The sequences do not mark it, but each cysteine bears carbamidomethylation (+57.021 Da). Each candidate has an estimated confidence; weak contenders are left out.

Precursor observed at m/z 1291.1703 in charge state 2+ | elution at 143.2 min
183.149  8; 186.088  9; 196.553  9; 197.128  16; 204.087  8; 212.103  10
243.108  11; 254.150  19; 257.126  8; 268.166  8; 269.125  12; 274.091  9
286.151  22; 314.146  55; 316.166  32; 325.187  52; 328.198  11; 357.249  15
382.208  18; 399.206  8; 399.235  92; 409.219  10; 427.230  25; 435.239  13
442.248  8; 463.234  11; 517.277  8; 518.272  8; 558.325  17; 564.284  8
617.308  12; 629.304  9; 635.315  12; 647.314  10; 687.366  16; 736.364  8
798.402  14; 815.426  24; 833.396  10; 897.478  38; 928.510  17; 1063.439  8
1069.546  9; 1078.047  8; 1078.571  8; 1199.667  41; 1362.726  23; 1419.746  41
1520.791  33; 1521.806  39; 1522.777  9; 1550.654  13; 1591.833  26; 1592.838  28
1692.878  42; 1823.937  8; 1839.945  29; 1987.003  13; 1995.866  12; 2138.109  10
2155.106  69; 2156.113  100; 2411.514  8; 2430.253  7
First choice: AGGAGIPAFFTATGYGTLIQEGGSPIK (almost certain, 99%)
Mods: none
Intensity explained: 70%
Bonds covered: 17 of 26
Organism: Sparus aurata
Precursor neutral mass: 2580.326 Da
Residues whose order the peaks leave open: A1-G3, P7-A8, G16-L18, G22-S24, P25-K27
Matched peaks: y3 357.249 | y6 558.325 | y7 687.366 | y8 815.426 | y9 928.510 | y12 1199.667 | y13 1362.726 | y14 1419.746 | y15 1520.791 | y16 1591.833 | y17 1692.878 | y18 1839.945 | y19 1987.003 | y21 2155.106 | y21^2 1078.047 | b3 186.088 | b4 257.126 | b5 314.146 | b6 427.230 | y8-NH3 798.402 | y21-NH3^2 1069.546 | b6-H2O 409.219 | a5 286.151 | a6 399.235 | internal GGAG 243.108 | internal GIP 268.166 | internal PAF 316.166 | internal PAFF 463.234 | internal PAFFT 564.284 | internal PAFFTA 635.315 | y15 isotope 1521.806 | y16 isotope 1592.838 | y21 isotope 2156.113

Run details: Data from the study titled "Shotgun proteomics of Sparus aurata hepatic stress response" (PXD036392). Biological source: Sparus aurata. The sample: material: liver; trial: overcrowding; time: 54 days. Proteolysis: trypsin. The data come from Q Exactive.